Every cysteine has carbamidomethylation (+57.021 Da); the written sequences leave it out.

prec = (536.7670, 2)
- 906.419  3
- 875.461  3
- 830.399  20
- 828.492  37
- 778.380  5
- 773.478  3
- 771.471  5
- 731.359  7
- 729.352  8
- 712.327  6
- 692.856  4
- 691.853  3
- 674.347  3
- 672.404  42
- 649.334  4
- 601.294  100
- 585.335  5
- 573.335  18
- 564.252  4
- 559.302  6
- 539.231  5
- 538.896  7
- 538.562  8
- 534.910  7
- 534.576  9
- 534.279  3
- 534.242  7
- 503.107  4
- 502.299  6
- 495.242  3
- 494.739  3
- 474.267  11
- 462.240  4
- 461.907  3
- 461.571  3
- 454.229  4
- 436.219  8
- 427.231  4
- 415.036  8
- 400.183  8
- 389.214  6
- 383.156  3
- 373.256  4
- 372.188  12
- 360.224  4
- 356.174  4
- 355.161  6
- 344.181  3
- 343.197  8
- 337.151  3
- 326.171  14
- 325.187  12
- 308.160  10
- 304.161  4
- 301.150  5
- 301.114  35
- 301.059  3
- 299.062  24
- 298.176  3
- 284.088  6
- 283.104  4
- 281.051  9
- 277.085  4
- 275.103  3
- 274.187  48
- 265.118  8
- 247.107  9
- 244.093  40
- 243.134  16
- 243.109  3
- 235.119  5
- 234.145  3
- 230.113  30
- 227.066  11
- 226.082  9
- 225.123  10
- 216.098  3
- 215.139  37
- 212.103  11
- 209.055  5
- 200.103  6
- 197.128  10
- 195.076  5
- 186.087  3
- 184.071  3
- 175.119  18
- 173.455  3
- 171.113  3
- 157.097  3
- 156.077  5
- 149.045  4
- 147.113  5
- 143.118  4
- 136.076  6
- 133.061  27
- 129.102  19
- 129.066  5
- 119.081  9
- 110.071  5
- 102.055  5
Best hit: ELTQPDDVR (confidence 99%)
PTMs: none
Molecular formula: C44H73N13O18
Mass error: -0.2 ppm
Backbone bonds with an ion: 6 of 8
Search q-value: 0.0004
Stretches of unproven order: E1-L2, P5-D6
Peak labels: 601.294 [y5]; 274.187 [y2]; 215.139 [a2]; 830.399 [y7]; 175.119 [y1]; 243.134 [b2]; 326.171 [b3-H2O]; 372.188 [y3-NH3]; 325.187 [int. LTQ-H2O]; 225.123 [b2-H2O]; 729.352 [y6]; 343.197 [int. LTQ]; 389.214 [y3]; 712.327 [y6-NH3]; 301.150 [y5++]; 102.055 [a1]; 454.229 [b4-H2O]; 356.174 [y6-H2O++]; 344.181 [b3]
Apparently also in the isolation window: DQGVVVNNVK (2+, m/z 536.29): 147.113 [y1]; 244.093 [b2]; 301.114 [b3]; 360.224 [y3]; 400.183 [b4]; 474.267 [y4]; 573.335 [y5]; 672.404 [y6]; 771.471 [y7]; 828.492 [y8]

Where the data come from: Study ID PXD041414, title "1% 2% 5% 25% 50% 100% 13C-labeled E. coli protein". The biological source of the sample is Escherichia coli. Sample details: material: cells; medium: M9 minimal medium with glucose; extract: TCA-acetone protein extract, FASP tryptic digest; treatment: 13C-glucose labelling; dose: 5% 13C atom abundance. Proteolytic enzyme: trypsin. The instrument was Orbitrap Fusion, and the fragmentation method was HCD.